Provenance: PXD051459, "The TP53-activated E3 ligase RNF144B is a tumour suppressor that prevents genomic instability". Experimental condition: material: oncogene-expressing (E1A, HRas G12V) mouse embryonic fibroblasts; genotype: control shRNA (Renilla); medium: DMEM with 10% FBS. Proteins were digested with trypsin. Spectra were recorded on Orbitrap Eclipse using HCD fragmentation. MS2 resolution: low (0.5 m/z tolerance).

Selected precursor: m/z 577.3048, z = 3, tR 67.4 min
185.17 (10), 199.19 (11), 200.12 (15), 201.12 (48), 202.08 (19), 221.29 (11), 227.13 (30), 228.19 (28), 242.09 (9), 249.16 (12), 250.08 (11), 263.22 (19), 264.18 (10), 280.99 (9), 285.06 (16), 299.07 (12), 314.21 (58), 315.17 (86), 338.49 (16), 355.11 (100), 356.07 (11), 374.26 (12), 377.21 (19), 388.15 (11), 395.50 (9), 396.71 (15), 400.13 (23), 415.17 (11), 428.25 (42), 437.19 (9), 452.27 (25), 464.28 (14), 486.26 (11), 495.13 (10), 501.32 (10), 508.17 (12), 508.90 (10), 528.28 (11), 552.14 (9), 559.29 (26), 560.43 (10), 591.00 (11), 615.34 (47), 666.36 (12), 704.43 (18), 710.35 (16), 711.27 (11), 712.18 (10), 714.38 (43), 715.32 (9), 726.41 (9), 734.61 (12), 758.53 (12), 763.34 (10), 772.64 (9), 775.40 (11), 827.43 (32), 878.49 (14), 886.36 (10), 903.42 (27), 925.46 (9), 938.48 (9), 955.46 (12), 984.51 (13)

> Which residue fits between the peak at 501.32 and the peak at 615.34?
Spacing 114.02 -> asparagine (N), residue mass 114.04.

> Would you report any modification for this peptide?
No modification to report.

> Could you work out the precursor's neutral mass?
The expression (m/z − 1.00728) × 3 evaluates to 1728.893 Da.

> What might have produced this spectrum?
LGHEPGLAQLVNYYR, probability 99%

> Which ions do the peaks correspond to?
388.15 b(8)^2+
437.19 b(4)
452.27 b(9)^2+
501.32 y(3)
508.90 b(10)^2+
615.34 y(4)
704.43 b(7)
714.38 y(5)
715.32 y(5) iso1
775.40 b(8)
827.43 y(6)
903.42 b(9)
955.46 y(7)

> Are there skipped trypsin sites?
The peptide contains none.

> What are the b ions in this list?
b4, b7, b8, b9 and b10.

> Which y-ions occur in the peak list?
y3, y4, y5, y6 and y7.